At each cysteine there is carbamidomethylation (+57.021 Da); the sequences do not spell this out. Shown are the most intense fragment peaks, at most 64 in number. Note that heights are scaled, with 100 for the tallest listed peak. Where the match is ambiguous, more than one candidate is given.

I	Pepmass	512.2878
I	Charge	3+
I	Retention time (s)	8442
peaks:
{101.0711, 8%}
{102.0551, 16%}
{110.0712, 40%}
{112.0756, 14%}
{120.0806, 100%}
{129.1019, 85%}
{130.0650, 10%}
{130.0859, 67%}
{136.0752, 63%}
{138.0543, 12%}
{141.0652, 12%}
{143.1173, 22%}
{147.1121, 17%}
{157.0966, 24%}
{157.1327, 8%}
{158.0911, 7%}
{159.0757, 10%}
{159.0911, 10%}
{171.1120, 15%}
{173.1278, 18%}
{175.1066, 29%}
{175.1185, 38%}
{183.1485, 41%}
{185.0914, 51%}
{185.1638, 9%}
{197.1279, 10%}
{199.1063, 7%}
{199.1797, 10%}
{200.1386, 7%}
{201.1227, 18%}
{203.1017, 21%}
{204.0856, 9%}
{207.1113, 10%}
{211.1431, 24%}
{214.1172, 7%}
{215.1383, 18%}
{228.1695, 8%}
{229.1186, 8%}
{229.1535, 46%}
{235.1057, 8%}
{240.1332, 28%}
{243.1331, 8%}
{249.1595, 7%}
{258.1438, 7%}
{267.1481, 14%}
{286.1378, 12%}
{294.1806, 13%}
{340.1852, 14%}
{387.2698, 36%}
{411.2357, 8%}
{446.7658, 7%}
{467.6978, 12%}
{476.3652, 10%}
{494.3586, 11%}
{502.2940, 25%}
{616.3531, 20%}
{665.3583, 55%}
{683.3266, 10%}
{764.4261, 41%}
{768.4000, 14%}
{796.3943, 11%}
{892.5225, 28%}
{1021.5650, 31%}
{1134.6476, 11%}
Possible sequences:
1) TTTPLEKVYDLVR (0.99)
Monoisotopic mass: 1533.8403 Da
Share of listed intensity explained: 37%
Protein match: Histidine ammonia-lyase (HAL, P42357)
Position in protein: 572-584
Order taken from the database: L11-V12
Peak assignments: 102.0551 is imm E, 136.0752 is imm Y, 158.0911 is y1-NH3, 175.1066 is a2, 175.1185 is y1, 185.0914 is b2-H2O, 203.1017 is b2, 286.1378 is b3-H2O, 340.1852 is PLE internal, 387.2698 is y3, 411.2357 is y10+++, 446.7658 is y7++, 502.2940 is y4, 616.3531 is y10++, 665.3583 is y5, 764.4261 is y6, 892.5225 is y7, 1021.5650 is y8, 1134.6476 is y9

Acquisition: Sample from Homo sapiens. Sample details: material: peripheral blood mononuclear cells; treatment: inflammatory stimulation plus dexamethasone; extract: cytoplasmic proteins. Cleaved with trypsin. The spectra were recorded with HCD fragmentation.